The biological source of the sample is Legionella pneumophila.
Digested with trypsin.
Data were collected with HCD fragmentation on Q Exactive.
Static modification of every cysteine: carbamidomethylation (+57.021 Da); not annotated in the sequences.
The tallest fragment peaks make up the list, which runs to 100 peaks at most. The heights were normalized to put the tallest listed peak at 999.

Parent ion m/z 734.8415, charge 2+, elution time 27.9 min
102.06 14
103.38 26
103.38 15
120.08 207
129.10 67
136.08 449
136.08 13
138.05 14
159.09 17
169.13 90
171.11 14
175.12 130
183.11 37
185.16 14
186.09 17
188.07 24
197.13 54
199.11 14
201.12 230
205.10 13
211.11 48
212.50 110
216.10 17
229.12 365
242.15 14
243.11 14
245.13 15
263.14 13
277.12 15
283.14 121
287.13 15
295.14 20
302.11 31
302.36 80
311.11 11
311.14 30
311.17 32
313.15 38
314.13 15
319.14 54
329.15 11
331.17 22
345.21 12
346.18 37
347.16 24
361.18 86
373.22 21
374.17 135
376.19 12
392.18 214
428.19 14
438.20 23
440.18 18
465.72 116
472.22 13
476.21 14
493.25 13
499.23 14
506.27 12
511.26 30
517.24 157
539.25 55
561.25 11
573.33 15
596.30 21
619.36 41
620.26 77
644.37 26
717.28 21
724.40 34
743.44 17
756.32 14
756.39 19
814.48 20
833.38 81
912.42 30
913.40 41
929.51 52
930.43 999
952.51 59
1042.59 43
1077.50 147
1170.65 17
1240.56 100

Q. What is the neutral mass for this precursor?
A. It comes to 1467.668 Da, via (m/z − 1.00728) × 2.

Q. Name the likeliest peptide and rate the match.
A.
1. EVYFPVNGSDADR | 99%

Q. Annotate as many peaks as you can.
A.
  930.43 y9
  136.08 imm. Y
  229.12 b2
  201.12 a2
  392.18 b3
  120.08 imm. F
  1077.50 y10
  374.17 b3-18
  175.12 y1
  283.14 internal-YF-28
  465.72 y9^2
  1240.56 y11
  169.13 internal-PV-28
  361.18 y3
  833.38 y8
  620.26 y6
  539.25 b4
  197.13 internal-PV
  211.11 b2-18
  913.40 y9-17
  311.17 internal-PVN
  511.26 a4
  311.14 internal-YF
  912.42 y9-18
  717.28 y7-17
  245.13 internal-FP
  476.21 y4
  102.06 a1
  263.14 internal-VY

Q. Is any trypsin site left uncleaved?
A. None.

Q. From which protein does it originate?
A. Extracellular solute-binding protein (hbpA, A0A378K4A6), residues 315 to 327; number of other genes with the same peptide: 4.

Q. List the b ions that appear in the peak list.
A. b2, b3 and b4.

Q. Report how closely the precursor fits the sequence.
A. Since the calculated m/z is 734.8388, the error works out to +3.7 ppm.